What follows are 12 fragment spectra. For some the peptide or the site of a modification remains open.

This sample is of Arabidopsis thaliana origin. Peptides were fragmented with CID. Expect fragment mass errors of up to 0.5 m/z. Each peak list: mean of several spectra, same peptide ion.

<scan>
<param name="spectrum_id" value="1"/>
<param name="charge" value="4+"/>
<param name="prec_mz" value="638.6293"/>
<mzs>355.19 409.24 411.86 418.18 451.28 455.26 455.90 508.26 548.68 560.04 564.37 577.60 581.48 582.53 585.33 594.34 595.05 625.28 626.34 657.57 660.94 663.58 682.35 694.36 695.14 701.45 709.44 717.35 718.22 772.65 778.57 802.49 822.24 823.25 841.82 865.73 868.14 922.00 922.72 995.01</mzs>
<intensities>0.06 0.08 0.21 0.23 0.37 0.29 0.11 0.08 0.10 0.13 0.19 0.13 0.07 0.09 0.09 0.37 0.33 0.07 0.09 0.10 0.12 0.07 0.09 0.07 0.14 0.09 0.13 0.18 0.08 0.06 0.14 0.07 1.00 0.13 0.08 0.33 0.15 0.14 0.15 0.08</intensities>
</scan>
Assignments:
ion	m/z
y1	451.28
y2	508.26
y8++	560.04
b10++	660.94
y11++	694.36
b4-NH3	701.45
b11++	717.35
b13++	802.49
y14++	868.14
What it could be: {"[+304.2054]-ANN[+0.9840]LVFLSGVLGLIPETGK[+304.2054]": "45%", "[+304.2054]-AN[+0.9840]NLVFLSGVLGLIPETGK[+304.2054]": "45%"}
Same sequence; the site is what is uncertain.
Taxon: Arabidopsis thaliana

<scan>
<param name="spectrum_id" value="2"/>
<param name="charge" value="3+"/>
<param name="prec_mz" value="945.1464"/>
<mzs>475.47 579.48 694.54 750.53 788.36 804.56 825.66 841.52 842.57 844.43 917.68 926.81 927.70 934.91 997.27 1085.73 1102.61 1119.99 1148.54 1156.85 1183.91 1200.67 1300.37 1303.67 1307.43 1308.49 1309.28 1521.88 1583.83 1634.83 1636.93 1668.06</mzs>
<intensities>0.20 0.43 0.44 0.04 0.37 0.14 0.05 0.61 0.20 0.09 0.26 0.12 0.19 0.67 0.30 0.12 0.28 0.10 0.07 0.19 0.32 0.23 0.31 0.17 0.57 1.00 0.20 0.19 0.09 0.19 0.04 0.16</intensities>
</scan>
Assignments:
ion	m/z
b2	475.47
y3	579.48
y4	694.54
y5	841.52
y5 iso1	842.57
b7	917.68
b18++	997.27
b9-NH3	1085.73
b9	1102.61
b21++	1156.85
b11	1303.67
b13	1521.88
b14	1634.83
What it could be: {"[+304.2054]-GLASGLNGQNSSMIDGGEFDGAK[+304.2054]": "90%"}
Modified residues: an iTRAQ 8-plex tag on the N-terminus and an iTRAQ 8-plex tag on K23
Formula: C105[13C]14H193N33[15N]2O42S
Theoretical neutral mass: 2832.4173 Da
Bonds covered: 10 of 22
Taxon: Arabidopsis thaliana

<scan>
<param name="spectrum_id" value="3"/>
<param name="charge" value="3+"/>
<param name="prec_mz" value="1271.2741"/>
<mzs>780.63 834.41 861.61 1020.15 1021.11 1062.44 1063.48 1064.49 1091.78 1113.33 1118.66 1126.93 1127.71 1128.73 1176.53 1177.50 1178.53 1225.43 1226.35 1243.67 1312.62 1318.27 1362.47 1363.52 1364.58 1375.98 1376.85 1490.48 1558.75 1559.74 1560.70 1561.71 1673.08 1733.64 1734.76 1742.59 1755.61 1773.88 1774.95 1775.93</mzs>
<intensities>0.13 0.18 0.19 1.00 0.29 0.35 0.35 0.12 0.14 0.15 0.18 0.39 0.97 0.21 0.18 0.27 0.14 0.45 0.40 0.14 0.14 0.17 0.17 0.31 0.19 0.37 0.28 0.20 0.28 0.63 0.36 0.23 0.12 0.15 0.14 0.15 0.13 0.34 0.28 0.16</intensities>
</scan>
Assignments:
ion	m/z
y8	834.41
b12++	861.61
b15++	1020.15
y10	1062.44
b18-H2O++	1118.66
b18++	1127.71
y11	1176.53
b20++	1225.43
b8	1243.67
b9-H2O	1312.62
y12	1362.47
b22++	1375.98
y14	1558.75
y31++	1673.08
b29++	1742.59
y17	1773.88
y17 iso1	1774.95
What it could be: {"[+304.2054]-YRPASSYNSPFFTTN[+0.9840]SGAPVWNNNSSMTVGPR": "45%", "[+304.2054]-YRPASSYNSPFFTTNSGAPVWN[+0.9840]NNSSMTVGPR": "35%", "[+304.2054]-YRPASSYN[+0.9840]SPFFTTNSGAPVWNNNSSMTVGPR": "5%"}
Same sequence; the site is what is uncertain.
Taxon: Arabidopsis thaliana

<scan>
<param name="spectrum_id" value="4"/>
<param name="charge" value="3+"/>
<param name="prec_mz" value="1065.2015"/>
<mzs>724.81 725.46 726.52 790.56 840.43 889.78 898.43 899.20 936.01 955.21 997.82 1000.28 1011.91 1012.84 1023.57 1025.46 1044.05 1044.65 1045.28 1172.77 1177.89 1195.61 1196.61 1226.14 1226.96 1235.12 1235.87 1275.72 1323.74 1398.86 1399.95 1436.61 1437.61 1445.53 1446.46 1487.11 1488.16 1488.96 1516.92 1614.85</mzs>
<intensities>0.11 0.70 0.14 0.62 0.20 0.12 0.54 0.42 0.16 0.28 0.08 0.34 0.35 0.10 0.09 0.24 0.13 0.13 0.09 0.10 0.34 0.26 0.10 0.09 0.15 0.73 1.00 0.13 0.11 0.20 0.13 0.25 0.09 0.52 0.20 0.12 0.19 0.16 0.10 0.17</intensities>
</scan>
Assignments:
ion	m/z
y4	725.46
y4 iso1	726.52
b11++	790.56
y5	840.43
b13++	898.43
b14++	955.21
y15++	1000.28
b15++	1011.91
b6	1023.57
y7	1025.46
b18++	1177.89
b8	1195.61
b8 iso1	1196.61
b19-H2O++	1226.14
b19++	1235.12
a9	1323.74
y10	1398.86
y10 iso1	1399.95
y12	1614.85
What it could be: {"[+304.2054]-SQIC[+57.0215]MVGDRLDTDILFGQN[+0.9840]GGC[+57.0215]K[+304.2054]": "90%"}
Modified residues: an iTRAQ 8-plex tag on the N-terminus, carbamidomethylation on C4, deamidation on N19, carbamidomethylation on C22 and an iTRAQ 8-plex tag on K23
Formula: C120[13C]14H221N37[15N]2O44S3
Theoretical neutral mass: 3192.5827 Da
Bonds covered: 9 of 22

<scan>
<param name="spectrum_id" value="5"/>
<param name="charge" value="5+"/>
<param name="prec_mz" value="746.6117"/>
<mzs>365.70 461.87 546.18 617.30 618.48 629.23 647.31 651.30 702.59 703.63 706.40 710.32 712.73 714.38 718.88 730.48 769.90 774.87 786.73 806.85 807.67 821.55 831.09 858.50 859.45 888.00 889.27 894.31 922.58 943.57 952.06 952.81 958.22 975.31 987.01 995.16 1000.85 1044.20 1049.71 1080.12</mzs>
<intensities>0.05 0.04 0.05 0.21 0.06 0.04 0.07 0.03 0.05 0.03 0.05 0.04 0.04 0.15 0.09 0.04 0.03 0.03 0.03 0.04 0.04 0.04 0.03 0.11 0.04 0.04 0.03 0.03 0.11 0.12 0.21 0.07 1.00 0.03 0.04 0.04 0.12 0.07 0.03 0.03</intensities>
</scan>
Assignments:
ion	m/z
b3	546.18
b4	617.30
b4 iso1	618.48
y6	710.32
y17-H2O+++ or y17-NH3+++	714.38
b5	730.48
b6	858.50
b6 iso1	859.45
b16++ or y8	922.58
y14++	943.57
y24-H2O+++	952.06
y24+++	958.22
y15++	987.01
y25+++	1000.85
y16++	1044.20
What it could be: {"[+304.2054]-AGLALQPIATALFANSPFTEGK[+304.2054]PN[+0.9840]GFLSMR": "90%"}
Modified residues: an iTRAQ 8-plex tag on the N-terminus, an iTRAQ 8-plex tag on K22 and deamidation on N24
Formula: C156[13C]14H270N42[15N]2O47S
Theoretical neutral mass: 3728.0221 Da
Bonds covered: 8 of 29
Taxon: Arabidopsis thaliana

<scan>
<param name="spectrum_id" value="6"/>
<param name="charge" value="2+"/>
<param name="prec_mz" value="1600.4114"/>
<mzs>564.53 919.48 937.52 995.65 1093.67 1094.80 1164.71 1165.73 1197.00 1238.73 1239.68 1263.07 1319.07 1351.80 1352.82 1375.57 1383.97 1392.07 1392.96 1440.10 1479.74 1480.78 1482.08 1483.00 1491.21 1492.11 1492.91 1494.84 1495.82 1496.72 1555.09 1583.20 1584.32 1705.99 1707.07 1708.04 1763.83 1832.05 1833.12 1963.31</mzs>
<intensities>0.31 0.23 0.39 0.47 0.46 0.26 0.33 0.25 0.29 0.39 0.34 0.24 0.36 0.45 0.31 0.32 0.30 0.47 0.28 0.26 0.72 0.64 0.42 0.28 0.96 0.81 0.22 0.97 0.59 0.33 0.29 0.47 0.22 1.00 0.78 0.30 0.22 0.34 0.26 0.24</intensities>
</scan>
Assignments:
ion	m/z
y2	564.53
y5-H2O	919.48
y5	937.52
b7	995.65
y7	1093.67
y7 iso1	1094.80
y8	1164.71
y8 iso1	1165.73
b20++	1197.00
b9	1238.73
b9 iso1	1239.68
b10	1351.80
b10 iso1	1352.82
b23++	1375.57
y23++	1392.07
b11	1479.74
b11 iso1	1480.78
y11	1494.84
y11 iso1	1495.82
b13	1705.99
b13 iso1	1707.07
y14-NH3	1832.05
y14-NH3 iso1	1833.12
What it could be: {"[+304.2054]-IGHLGNVNELQLLGC[+57.0215]LAGVEMILK[+304.2054]": "99%"}
Modified residues: an iTRAQ 8-plex tag on the N-terminus, carbamidomethylation on C15 and an iTRAQ 8-plex tag on K24
Formula: C128[13C]14H243N37[15N]2O39S2
Theoretical neutral mass: 3198.8082 Da
Bonds covered: 12 of 23
Taxon: Arabidopsis thaliana

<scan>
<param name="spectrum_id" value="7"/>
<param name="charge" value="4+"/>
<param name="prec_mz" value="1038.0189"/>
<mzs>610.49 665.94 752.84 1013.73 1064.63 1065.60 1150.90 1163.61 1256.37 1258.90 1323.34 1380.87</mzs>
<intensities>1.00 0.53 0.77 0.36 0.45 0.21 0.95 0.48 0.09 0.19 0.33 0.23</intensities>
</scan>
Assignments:
ion	m/z
y8++	610.49
y11++	752.84
b7	1064.63
b7 iso1	1065.60
y17++	1150.90
b8	1163.61
b19++ or y30+++	1258.90
b20++	1323.34
What it could be: {"[+304.2054]-AAMMELIVDLDDEVM[+15.9949]ENYLEGVEPDEATVK[+304.2054]R": "55%"}

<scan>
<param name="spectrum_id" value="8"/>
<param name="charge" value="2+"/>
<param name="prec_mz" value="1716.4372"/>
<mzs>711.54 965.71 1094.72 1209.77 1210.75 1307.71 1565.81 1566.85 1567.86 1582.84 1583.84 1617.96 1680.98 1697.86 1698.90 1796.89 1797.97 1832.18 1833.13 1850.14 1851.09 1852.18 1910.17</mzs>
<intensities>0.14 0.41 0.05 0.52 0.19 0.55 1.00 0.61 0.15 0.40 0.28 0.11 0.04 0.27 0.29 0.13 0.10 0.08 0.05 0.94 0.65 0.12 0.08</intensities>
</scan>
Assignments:
ion	m/z
b3	965.71
b4	1094.72
b5	1209.77
y12	1307.71
y14-NH3	1565.81
y14-NH3 iso1	1566.85
y14	1582.84
y14 iso1	1583.84
b9-H2O	1617.96
y15-NH3	1680.98
y15	1697.86
y15 iso1	1698.90
y16	1796.89
y16 iso1	1797.97
b11-H2O	1832.18
b11	1850.14
b11 iso1	1851.09
y17	1910.17
What it could be: {"[+304.2054]-IK[+304.2054]DEDIVTLVDQFPGQSIDFFGALR": "90%"}
Modified residues: an iTRAQ 8-plex tag on the N-terminus and an iTRAQ 8-plex tag on K2
Formula: C143[13C]14H247N37[15N]2O46
Theoretical neutral mass: 3430.8598 Da
Bonds covered: 8 of 24
Taxon: Arabidopsis thaliana

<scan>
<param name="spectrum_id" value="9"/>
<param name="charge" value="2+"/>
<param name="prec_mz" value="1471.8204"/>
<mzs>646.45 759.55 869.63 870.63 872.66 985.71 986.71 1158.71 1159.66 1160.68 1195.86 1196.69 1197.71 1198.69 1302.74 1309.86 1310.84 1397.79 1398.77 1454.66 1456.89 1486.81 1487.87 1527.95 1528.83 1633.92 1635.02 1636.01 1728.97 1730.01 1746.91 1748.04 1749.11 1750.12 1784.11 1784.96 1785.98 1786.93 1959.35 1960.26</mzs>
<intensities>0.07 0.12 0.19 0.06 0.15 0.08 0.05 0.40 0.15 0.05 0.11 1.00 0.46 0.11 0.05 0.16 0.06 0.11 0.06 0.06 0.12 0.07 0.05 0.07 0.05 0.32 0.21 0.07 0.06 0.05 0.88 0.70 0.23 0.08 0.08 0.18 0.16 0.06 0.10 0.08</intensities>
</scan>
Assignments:
ion	m/z
b3	646.45
b4	759.55
y5	869.63
y5 iso1	870.63
b5	872.66
b7	986.71
b9	1158.71
b9 iso1	1159.66
y8	1196.69
y8 iso1	1197.71
b11	1302.74
y9	1309.86
y9 iso1	1310.84
b12-H2O	1397.79
b12-H2O iso1	1398.77
y10	1456.89
b13	1486.81
b13 iso1	1487.87
y11	1527.95
y11 iso1	1528.83
b14	1633.92
b14 iso1	1635.02
b15-H2O	1728.97
b15-H2O iso1	1730.01
b15	1746.91
b15 iso1	1748.04
y14	1784.96
y14 iso1	1785.98
What it could be: {"[+304.2054]-IEVLLGGGDGSLAFIPN[+0.9840]DFSIAK[+304.2054]": "99%"}
Modified residues: an iTRAQ 8-plex tag on the N-terminus, deamidation on N17 and an iTRAQ 8-plex tag on K23
Formula: C121[13C]14H216N30[15N]2O40
Theoretical neutral mass: 2941.6262 Da
Bonds covered: 11 of 22
Taxon: Arabidopsis thaliana

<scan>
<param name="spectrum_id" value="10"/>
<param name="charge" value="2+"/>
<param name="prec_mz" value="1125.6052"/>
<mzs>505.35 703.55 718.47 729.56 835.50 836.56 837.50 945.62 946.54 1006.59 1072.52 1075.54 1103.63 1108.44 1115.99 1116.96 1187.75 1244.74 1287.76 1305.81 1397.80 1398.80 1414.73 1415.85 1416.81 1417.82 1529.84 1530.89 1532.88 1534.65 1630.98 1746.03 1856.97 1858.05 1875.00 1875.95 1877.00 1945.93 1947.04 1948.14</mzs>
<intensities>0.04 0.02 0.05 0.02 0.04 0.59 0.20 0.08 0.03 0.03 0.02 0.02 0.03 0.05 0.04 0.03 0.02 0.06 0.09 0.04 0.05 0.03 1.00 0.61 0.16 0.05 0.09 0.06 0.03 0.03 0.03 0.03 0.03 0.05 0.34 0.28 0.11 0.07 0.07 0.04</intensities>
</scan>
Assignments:
ion	m/z
y4	505.35
b4-H2O	703.55
y6	718.47
b5	836.56
b5 iso1	837.50
y8	945.62
y8 iso1	946.54
b7	1006.59
y10	1187.75
y11	1244.74
b10-H2O	1287.76
b10	1305.81
y13-NH3	1397.80
y13-NH3 iso1	1398.80
y13	1414.73
y13 iso1	1415.85
y14	1529.84
y14 iso1	1530.89
b12	1532.88
y15	1630.98
b14	1746.03
y17-H2O	1856.97
y17-NH3	1858.05
y17	1875.00
y17 iso1	1875.95
b16	1948.14
What it could be: {"[+304.2054]-APFTN[+0.9840]GLGLENINVTTQR": "99%"}
Modified residues: an iTRAQ 8-plex tag on the N-terminus and deamidation on N5
Formula: C91[13C]7H160N27[15N]O32
Theoretical neutral mass: 2249.1959 Da
Bonds covered: 10 of 17
Taxon: Arabidopsis thaliana

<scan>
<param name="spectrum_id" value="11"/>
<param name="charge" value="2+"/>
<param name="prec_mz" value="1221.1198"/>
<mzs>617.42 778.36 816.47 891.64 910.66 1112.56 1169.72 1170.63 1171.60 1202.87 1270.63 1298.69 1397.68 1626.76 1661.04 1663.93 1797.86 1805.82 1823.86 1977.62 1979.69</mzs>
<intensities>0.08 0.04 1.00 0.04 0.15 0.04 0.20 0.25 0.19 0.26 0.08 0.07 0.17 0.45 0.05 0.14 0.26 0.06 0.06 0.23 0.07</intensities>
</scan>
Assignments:
ion	m/z
b4	778.36
y8	816.47
b9	1397.68
y15	1663.93
b13	1797.86
What it could be: {"[+304.2054]-C[+57.0215]PDTPIVFYIN[+0.9840]GN[+0.9840]GGLLER": "60%"}

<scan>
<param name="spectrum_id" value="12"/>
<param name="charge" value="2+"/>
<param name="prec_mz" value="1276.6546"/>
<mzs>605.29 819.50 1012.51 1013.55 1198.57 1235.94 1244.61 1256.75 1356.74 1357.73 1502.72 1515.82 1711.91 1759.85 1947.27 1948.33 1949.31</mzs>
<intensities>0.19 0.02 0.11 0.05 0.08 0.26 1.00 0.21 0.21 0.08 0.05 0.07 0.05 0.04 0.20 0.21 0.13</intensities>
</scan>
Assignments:
ion	m/z
b6	1012.51
b6 iso1	1013.55
b8	1256.75
b10	1502.72
y12	1711.91
b12	1759.85
What it could be: {"[+304.2054]-LMEYGNMLVM[+15.9949]EQENVK[+304.2054]": "75%", "[+304.2054]-LMEYGNM[+15.9949]LVMEQENVK[+304.2054]": "10%"}
Same sequence; the site is what is uncertain.
Taxon: Arabidopsis thaliana